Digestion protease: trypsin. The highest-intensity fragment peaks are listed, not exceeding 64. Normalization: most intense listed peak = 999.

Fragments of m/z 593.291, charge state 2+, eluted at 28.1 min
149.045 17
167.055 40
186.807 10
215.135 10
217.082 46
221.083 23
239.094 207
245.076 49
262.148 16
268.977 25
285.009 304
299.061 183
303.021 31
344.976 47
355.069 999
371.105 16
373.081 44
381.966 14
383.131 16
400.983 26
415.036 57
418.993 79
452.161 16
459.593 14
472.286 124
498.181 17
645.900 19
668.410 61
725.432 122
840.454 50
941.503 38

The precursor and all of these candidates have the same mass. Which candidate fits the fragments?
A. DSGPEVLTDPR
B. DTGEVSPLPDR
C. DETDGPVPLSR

C fits best. Matched b and y ions per candidate: 0 for A, 1 for B and 7 for C.

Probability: 0.99
Identified fragments: 262.148 is y2; 472.286 is y4; 668.410 is y6; 725.432 is y7; 840.454 is y8; 941.503 is y9; 245.076 is b2; 217.082 is a2